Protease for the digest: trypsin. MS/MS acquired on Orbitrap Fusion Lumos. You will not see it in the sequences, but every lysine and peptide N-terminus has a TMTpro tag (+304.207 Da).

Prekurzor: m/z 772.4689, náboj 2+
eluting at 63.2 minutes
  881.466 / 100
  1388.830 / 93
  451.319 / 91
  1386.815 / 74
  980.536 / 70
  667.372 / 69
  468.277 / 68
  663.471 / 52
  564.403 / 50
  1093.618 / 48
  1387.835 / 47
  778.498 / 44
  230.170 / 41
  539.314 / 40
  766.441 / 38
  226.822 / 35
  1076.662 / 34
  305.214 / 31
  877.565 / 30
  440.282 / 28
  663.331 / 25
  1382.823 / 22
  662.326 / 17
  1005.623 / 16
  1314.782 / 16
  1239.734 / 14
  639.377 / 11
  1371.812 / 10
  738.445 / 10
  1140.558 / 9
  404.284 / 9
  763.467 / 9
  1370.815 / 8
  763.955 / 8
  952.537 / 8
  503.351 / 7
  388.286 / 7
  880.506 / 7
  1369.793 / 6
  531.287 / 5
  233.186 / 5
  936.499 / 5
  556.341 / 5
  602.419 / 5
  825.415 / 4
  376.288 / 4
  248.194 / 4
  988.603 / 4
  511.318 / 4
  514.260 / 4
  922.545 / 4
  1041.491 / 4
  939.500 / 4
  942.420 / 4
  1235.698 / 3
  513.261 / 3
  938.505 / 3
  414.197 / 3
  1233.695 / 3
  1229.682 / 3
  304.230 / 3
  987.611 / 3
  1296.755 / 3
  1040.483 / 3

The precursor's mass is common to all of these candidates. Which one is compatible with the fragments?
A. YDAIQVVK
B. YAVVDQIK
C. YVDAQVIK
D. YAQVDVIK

Candidate D. The matched b and y ions number 4 for A, 8 for B, 8 for C and 14 for D.

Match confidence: very high, 99%
What each peak is:
305.214 cleaved tag
414.197 internal-AQVD
440.282 a1
451.319 y1
468.277 b1
511.318 a2
539.314 b2
564.403 y2
639.377 a3
663.471 y3
667.372 b3
738.445 a4
763.467 prec-18(2+)
763.955 prec-17(2+)
766.441 b4
778.498 y4
877.565 y5
881.466 b5
952.537 a6
980.536 b6
987.611 y6-18
988.603 y6-17
1005.623 y6
1076.662 y7
1093.618 b7